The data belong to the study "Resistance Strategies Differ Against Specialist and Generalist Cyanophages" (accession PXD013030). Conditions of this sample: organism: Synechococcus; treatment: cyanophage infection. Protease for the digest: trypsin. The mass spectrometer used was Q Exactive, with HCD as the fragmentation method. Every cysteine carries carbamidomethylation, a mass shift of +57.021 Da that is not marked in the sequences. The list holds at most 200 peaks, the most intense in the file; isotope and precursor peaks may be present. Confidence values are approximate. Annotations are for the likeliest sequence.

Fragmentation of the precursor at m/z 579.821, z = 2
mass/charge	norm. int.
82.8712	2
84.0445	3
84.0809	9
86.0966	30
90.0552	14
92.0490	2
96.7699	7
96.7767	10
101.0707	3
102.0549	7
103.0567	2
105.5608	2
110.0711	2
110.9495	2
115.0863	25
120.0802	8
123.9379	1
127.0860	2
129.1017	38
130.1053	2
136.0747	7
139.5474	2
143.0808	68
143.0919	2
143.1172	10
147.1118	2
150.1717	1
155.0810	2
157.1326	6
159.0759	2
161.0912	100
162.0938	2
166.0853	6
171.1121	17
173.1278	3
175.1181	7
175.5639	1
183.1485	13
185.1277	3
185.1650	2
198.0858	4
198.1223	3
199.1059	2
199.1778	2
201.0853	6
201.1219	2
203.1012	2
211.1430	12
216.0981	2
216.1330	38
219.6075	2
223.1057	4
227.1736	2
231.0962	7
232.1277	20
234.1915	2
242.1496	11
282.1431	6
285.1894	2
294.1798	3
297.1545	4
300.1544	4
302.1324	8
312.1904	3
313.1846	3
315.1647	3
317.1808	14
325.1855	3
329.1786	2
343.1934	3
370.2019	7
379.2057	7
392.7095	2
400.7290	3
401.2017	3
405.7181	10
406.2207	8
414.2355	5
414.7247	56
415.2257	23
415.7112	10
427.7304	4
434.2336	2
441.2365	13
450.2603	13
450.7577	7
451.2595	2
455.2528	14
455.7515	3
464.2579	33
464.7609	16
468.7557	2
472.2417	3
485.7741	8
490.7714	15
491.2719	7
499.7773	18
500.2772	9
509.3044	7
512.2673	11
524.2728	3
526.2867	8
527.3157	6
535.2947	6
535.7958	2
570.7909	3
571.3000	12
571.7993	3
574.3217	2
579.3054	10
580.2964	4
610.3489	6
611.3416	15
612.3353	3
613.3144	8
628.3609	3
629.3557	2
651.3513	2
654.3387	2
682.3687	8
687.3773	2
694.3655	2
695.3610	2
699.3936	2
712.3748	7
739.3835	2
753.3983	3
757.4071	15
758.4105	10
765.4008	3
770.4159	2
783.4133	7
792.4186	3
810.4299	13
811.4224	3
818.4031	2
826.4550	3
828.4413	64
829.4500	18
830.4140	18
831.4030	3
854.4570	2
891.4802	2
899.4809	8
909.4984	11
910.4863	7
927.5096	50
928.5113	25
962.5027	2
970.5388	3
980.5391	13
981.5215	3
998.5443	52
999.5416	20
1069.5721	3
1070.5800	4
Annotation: y1+ at 90.0552, y2+ at 161.0912, y3+ at 232.1277, b2+ at 216.1330, b3+ at 317.1808, b4+ at 414.2355, b5+ at 527.3157, b6+ at 628.3609, b7+ at 757.4071, b7++ at 379.2057, b8+ at 828.4413, b8++ at 414.7247, b9+ at 927.5096, b9++ at 464.2579, b10+ at 998.5443, b10++ at 499.7773, b11++ at 535.2947, y2-H2O+ at 143.0808, y4-H2O+ at 313.1846, b2-H2O+ at 198.1223, b2-NH3+ at 199.1059, b3-NH3+ at 300.1544, b5-H2O+ at 509.3044, b6-H2O+ at 610.3489, b6-NH3+ at 611.3416, b7-H2O++ at 370.2019, b8-H2O+ at 810.4299, b8-NH3+ at 811.4224, b8-H2O++ at 405.7181, b9-H2O+ at 909.4984, b9-NH3+ at 910.4863, b9-H2O++ at 455.2528, b10-H2O+ at 980.5391, b10-NH3+ at 981.5215, b10-H2O++ at 490.7714, b11-H2O++ at 526.2867, p-NH3++ at 571.3000, int. AV-CO at 143.1172, int. AV at 171.1121, int. PL-CO at 183.1485, int. EA at 201.0853, int. TE-CO at 203.1012, int. PL at 211.1430, int. TE at 231.0962, int. AVA at 242.1496, int. TPL-H2O at 294.1798, int. TEA at 302.1324, int. TPL at 312.1904, int. TEAV at 401.2017, int. PLTEA at 512.2673, E-H2O immonium at 84.0445, K-NH3 immonium at 84.0809, L/I immonium at 86.0966, E immonium at 102.0549, y2+ iso1 at 162.0938, b8-H2O++ iso1 at 406.2207, b8++ iso1 at 415.2257, b9-H2O++ iso1 at 455.7515, b9++ iso1 at 464.7609, b10-H2O++ iso1 at 491.2719, b10++ iso1 at 500.2772, b11++ iso1 at 535.7958, p-NH3++ iso1 at 571.7993, b7+ iso1 at 758.4105, b8+ iso1 at 829.4500, b9+ iso1 at 928.5113, b10+ iso1 at 999.5416
Match: SKTPLTEAVAAA
Reliability: 99%
Modifications: none
Elemental formula: C50H87N13O18
Theoretical neutral mass: 1157.6292 Da
Explained intensity: 72%
Bond coverage: 10 of 11
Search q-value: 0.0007